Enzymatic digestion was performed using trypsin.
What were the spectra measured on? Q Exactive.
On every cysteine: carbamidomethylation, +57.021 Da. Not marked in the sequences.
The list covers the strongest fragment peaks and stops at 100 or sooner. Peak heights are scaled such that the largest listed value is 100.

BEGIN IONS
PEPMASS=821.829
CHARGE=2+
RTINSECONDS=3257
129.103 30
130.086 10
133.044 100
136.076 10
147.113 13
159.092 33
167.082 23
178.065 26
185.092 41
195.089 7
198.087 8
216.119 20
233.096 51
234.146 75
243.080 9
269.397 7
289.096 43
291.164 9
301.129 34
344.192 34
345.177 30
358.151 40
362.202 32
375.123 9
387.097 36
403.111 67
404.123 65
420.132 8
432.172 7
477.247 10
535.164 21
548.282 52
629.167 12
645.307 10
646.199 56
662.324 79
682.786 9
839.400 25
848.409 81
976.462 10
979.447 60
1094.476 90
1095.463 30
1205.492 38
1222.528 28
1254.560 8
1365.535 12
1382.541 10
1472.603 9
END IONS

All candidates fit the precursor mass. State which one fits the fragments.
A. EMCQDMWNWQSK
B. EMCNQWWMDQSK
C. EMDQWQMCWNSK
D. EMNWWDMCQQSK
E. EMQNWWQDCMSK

Option A. Matched b and y ions by option: 10 for A, 6 for B, 3 for C, 4 for D and 3 for E.

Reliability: 0.99
Assigned peaks: 147.11 y1+, 234.15 y2+, 362.20 y3+, 548.28 y4+, 662.32 y5+, 848.41 y6+, 979.45 y7+, 1094.48 y8+, 1222.53 y9+, 1382.54 y10+, 129.10 y1-H2O+, 130.09 y1-NH3+, 344.19 y3-H2O+, 345.18 y3-NH3+, 645.31 y5-NH3+, 1205.49 y9-NH3+, 1365.54 y10-NH3+, 682.79 y10-H2O++, 243.08 b2-H2O+, 403.11 b3-H2O+, 646.20 b5-H2O+, 233.10 a2+, 289.10 internal-CQ, 301.13 internal-WN, 404.12 internal-CQD, 432.17 internal-MWN, 535.16 internal-MCQD, 133.04 imm(C(cam)), 159.09 imm(W)
Looks chimeric with: YGHYSLAAESMYDHSFQWGSK, 3+, precursor 822.03. Ions: 291.16 y3+, 358.15 b3+, 477.25 y4+, 839.40 y7+, 976.46 y8+, 1254.56 y10+